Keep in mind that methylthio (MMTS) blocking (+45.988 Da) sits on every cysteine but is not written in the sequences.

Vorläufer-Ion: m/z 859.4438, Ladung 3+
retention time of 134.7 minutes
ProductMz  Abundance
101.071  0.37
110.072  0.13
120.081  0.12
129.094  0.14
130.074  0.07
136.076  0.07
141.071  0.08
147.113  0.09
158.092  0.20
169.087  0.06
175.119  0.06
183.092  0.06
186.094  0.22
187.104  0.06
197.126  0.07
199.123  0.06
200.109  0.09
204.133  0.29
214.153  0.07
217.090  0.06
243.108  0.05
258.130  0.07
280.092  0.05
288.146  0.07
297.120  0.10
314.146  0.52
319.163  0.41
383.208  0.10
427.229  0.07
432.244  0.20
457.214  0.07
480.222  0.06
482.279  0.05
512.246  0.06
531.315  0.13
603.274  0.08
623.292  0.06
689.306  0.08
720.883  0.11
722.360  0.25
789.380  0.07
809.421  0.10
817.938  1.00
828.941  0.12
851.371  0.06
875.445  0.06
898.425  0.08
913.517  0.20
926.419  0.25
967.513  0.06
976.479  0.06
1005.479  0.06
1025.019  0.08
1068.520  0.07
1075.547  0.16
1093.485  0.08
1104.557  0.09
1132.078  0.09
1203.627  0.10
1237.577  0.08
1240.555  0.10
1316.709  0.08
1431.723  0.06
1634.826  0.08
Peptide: NAQLTDALDPPHQYVPWVVIN[Deamidated]GK (confidence 99%)
Elemental formula: C118H178N30O35
Theoretical neutral mass: 2575.3071 Da
Mass error: +1.0 ppm
Backbone bonds with an ion: 13 of 22
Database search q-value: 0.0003
Observed mass: 2575.310 Da
Peaks accounted for:
mz,ion
817.938,y14²⁺
314.146,b3
319.163,y3
101.071,imm(Q)
204.133,y2
722.360,int. PPHQYV
158.092,a2
913.517,y8
432.244,y4
1075.547,y19²⁺
531.315,y5
110.072,imm(H)
720.883,y12²⁺
297.120,b3-NH3
809.421,b8-H2O
383.208,int. VPW
1132.078,y20²⁺
147.113,y1
1025.019,y18²⁺
197.126,int. VP
136.076,imm(Y)
427.229,b4
623.292,int. PPHQY
875.445,y15²⁺
967.513,y17²⁺
482.279,int. VPWV

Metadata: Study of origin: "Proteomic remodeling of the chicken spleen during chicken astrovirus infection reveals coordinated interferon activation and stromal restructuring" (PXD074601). The sample was prepared from Gallus gallus. Conditions of this sample: strain: specific-pathogen-free White Leghorn; material: spleen; time: 4 days post-infection. Peptides were produced with trypsin as the protease. MS instrument: Q Exactive.